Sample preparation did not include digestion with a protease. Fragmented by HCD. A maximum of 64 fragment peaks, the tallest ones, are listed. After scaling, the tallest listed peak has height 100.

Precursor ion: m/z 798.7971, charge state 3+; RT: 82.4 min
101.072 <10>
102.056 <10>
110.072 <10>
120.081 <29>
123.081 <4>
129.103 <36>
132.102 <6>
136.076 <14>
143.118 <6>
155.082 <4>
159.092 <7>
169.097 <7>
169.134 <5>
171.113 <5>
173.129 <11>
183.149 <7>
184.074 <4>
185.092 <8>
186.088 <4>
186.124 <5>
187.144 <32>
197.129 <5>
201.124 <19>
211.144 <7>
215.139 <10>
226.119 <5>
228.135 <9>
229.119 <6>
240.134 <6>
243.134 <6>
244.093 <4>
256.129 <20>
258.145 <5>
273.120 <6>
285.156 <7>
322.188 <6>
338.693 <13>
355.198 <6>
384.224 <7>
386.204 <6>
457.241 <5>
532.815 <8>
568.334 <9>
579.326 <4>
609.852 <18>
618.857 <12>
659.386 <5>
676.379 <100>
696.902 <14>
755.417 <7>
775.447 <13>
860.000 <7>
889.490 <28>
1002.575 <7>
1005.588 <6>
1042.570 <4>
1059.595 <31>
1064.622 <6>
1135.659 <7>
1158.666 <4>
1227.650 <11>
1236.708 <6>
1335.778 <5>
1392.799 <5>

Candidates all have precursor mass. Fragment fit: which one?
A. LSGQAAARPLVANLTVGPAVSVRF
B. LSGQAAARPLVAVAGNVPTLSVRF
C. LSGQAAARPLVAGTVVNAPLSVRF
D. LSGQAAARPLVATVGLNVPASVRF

The answer is D, LSGQAAARPLVATVGLNVPASVRF. Matched b and y fragment ions: 11 for A, 10 for B, 13 for C and 24 for D.

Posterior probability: 99%
Fragment ions: {"immonium Q": 101.07, "immonium F": 120.08, "internal VA-CO": 143.12, "internal PA": 169.10, "internal VP-CO": 169.13, "internal VA": 171.11, "a2": 173.13, "internal PL-CO": 183.15, "internal GQ": 186.09, "internal VP": 197.13, "b2": 201.12, "internal PL": 211.14, "internal LN": 228.14, "b3-H2O": 240.13, "internal PAS": 256.13, "b3": 258.15, "internal SGQ": 273.12, "internal GLN": 285.16, "y2": 322.19, "y6^2": 338.69, "internal VPAS": 355.20, "internal VGLN": 384.22, "b4": 386.20, "b5": 457.24, "b11^2": 532.82, "b12^2": 568.33, "y5": 579.33, "b13-H2O^2": 609.85, "b13^2": 618.86, "b14-H2O^2": 659.39, "y6": 676.38, "b15^2": 696.90, "b8": 755.42, "y7": 775.45, "b18^2": 860.00, "y8": 889.49, "y9": 1002.58, "y10-NH3": 1042.57, "y10": 1059.60, "b11": 1064.62, "b12": 1135.66, "y11": 1158.67, "b13": 1236.71, "b14": 1335.78, "b15": 1392.80}